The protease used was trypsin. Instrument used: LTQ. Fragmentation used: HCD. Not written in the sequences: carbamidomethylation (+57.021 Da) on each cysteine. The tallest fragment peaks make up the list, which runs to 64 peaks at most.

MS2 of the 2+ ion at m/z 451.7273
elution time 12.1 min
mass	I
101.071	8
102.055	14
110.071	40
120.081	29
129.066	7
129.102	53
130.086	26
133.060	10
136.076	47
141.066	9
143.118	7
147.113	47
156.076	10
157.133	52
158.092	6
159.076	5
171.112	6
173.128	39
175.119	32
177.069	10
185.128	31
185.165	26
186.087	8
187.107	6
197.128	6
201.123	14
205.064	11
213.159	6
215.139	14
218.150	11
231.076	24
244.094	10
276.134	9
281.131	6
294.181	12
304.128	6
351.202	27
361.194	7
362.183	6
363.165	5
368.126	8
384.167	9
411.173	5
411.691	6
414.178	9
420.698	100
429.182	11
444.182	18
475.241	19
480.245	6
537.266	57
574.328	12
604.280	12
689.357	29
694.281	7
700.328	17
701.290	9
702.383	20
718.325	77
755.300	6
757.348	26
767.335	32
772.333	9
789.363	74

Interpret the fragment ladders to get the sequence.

Precursor at m/z 451.7273 and 2+, hence neutral mass 901.440 Da.

y series (read from the C-terminus; start 19.018, water plus a proton):
y1 175.119: +156.101 = R
y2 361.194: +186.075 = W
y3 475.241: +114.047 = N
y4 604.280: +129.039 = E
y5 718.325: +114.045 = N
y6 789.363: +71.038 = A
Last y ion to whole peptide (MH+): 113.08 = L/I

Matched to IANENWR, 901.441 Da calc. The steps do not tell L from I, so the letters chosen there are not shown by the ladders.

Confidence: high, 99%
Peak labels: 102.06 = immonium E, 157.13 = a(2), 158.09 = y(1)-NH3, 175.12 = y(1), 185.13 = b(2), 361.19 = y(2), 475.24 = y(3), 604.28 = y(4), 718.33 = y(5), 772.33 = y(6)-NH3, 789.36 = y(6)